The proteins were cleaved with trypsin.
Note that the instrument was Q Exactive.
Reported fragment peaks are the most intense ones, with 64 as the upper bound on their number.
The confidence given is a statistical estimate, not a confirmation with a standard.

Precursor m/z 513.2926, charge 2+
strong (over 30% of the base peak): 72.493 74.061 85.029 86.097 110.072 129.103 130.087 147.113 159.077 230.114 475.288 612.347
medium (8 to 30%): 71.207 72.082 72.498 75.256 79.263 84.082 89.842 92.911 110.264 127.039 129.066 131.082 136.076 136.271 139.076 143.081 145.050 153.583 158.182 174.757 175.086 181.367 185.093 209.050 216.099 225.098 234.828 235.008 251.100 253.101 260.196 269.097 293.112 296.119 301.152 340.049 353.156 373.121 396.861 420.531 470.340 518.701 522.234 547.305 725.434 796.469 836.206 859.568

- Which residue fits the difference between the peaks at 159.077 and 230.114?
  The observed gap, 71.037, agrees with the residue mass of alanine (A), 71.037.

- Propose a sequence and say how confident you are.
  {"TGAALHSQLK": "99%"}

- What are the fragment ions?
  147.113 = y1 | 260.196 = y2 | 475.288 = y4 | 612.347 = y5 | 725.434 = y6 | 796.469 = y7 | 159.077 = b2 | 230.114 = b3 | 301.152 = b4 | 129.103 = y1-H2O | 130.087 = y1-NH3 | 74.061 = a1 | 131.082 = a2 | 129.066 = internal GA | 143.081 = internal AA | 216.099 = internal SQ | 225.098 = internal HS | 353.156 = internal HSQ | 84.082 = imm K-NH3 | 86.097 = imm L/I | 110.072 = imm H

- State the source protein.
  LysM domain-containing protein (NITMOv2_3366, A0A0K2GFM2), residues 124 to 133.

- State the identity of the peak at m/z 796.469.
  The ion y7 gives the peak at m/z 796.469; it corresponds to the last 7 residues (ALHSQLK), charge 1+.

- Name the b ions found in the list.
  b2, b3 and b4.

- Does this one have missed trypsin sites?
  It has none.